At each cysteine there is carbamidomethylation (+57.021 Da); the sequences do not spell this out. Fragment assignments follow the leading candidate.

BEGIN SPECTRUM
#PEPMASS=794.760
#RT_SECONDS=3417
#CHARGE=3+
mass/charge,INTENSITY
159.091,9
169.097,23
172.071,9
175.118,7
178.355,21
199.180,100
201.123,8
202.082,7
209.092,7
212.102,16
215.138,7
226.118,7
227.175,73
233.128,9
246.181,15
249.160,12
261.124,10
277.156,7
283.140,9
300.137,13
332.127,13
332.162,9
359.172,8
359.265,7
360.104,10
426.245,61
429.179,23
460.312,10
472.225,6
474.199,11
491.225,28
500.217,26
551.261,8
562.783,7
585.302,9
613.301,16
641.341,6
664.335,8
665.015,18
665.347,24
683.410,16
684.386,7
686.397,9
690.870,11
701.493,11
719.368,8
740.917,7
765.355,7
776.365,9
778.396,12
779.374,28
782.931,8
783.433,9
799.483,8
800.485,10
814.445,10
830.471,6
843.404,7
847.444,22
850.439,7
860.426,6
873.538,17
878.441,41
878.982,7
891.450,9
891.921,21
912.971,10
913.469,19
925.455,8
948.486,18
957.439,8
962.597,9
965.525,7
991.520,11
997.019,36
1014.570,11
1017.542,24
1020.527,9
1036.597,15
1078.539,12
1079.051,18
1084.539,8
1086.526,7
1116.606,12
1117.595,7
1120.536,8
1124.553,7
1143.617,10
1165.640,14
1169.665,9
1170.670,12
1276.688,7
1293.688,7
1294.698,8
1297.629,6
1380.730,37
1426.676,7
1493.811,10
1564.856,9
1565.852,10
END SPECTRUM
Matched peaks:
y2 +VK: 246.181
y3 +I: 359.265
y4 +T: 460.312
y6 +KL: 701.493
y8 +GD: 873.538
y9 +Y: 1036.597
y10 +E: 1165.640
y11 +Q: 1293.688
y12 +S: 1380.730
y12^2: 690.870
y13 +L: 1493.811
y14 +A: 1564.856
y14^2: 782.931
y15^2 +E: 847.444
y16^2 +M: 912.971
y17^2 +A: 948.486
y18^2 +P: 997.019
y18^3: 665.015
y19^2 +Y: 1078.539
y19^3: 719.368
b2 +LI: 227.175
y7-NH3: 799.483
y11-NH3: 1276.688
a2: 199.180
int. PAM: 300.137
int. AME: 332.127
int. YPA: 332.162
int. PAME: 429.179
int. PAMEA: 500.217
int. PAMEAL: 613.301
y18^3+i: 665.347
y14^2+i: 783.433
y16^2+i: 913.469
y11+i: 1294.698
y14+i: 1565.852
Sequence: LIYPAMEALSQEYGDKLTIVK
Confidence: 99%
Modifications: none
Chemical formula: C109H176N24O33S
Monoisotopic mass: 2381.2552 Da
Share of listed intensity explained: 47%
Cleavages seen: 16 of 20
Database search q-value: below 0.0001
Residues whose order the peaks leave open: G14-D15, K16-L17, V20-K21

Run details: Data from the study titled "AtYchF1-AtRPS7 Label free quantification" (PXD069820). Sample species: Arabidopsis thaliana. Sample details: material: whole seedlings; time: 11 days old. Digestion protease: trypsin. Spectra were acquired by HCD fragmentation; the instrument was Orbitrap Fusion Lumos.